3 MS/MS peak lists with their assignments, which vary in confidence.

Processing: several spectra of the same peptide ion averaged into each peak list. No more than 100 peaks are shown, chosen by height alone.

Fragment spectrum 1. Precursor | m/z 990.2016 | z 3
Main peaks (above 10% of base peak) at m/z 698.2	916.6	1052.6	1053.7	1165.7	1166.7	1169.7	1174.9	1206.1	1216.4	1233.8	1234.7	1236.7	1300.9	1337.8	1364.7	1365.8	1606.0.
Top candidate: (+304.21)-M(+15.99)GNALPLTDMPLGTAIHNIEITLGR
Chance of being right: 60%
Also possible: (+304.21)-MGNALPLTDM(+15.99)PLGTAIHNIEITLGR 30%
The site of the modification is ambiguous.
Peak annotations (best match):
1052.6 → y(9)
1364.7 → b(10)
1233.8 → b(9)
1053.7 → y(9) isotope
1165.7 → y(10)
1365.8 → b(10) isotope
1206.1 → b(20)++
1166.7 → y(10) isotope
1234.7 → b(9) isotope
1236.7 → y(11)
698.2 → y(13)++
1337.8 → y(12)

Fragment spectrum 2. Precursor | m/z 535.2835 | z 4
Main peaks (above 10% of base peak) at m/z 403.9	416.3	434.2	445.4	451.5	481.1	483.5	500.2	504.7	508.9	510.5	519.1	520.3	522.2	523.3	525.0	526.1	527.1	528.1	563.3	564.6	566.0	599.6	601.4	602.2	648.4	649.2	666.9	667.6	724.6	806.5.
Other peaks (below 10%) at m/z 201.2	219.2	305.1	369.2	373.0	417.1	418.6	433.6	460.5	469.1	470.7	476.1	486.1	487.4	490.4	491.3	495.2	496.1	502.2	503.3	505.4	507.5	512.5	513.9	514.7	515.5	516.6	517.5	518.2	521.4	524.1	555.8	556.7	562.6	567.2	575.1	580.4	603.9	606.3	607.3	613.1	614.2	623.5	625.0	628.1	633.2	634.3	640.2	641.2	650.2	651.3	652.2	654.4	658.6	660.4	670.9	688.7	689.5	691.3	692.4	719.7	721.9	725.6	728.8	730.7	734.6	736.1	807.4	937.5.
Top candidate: (+304.21)-EEQDMAAVESHK(+304.21)R
Chance of being right: 99%
Mods: an iTRAQ 8-plex tag on the N-terminus and an iTRAQ 8-plex tag on K12; Chemical formula: C75[13C]14H148N26[15N]2O30S; Backbone bonds with an ion: 7 of 12
Peak annotations:
566.0 → y(7)++
601.4 → y(8)++
504.7 → b(6)++
806.5 → b(4)
526.1 → y(11)+++
724.6 → y(10)++
666.9 → y(9)++
416.3 → y(4)++
563.3 → b(2)
434.2 → b(1)
483.5 → y(10)+++
937.5 → b(5)
807.4 → b(4) isotope
691.3 → b(3)

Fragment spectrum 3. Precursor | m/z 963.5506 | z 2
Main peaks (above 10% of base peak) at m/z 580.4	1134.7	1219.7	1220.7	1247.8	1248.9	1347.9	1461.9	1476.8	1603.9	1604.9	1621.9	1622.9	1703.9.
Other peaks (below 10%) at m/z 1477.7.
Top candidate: (+304.21)-C(+57.02)DVIASGIVNAAK(+304.21)
Chance of being right: 90%
Mods: an iTRAQ 8-plex tag on the N-terminus, carbamidomethylation on C1 and an iTRAQ 8-plex tag on K13; Chemical formula: C69[13C]14H144N22[15N]2O25S; Backbone bonds with an ion: 5 of 12
Peak annotations:
580.4 → b(2)
1134.7 → y(9)
1247.8 → y(10)
1219.7 → b(9)
1248.9 → y(10) isotope
1220.7 → b(9) isotope
1461.9 → y(12)

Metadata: The sample originates from Arabidopsis thaliana. Fragmentation was done with CID. Low-resolution MS/MS; allow 0.5 m/z on fragment masses.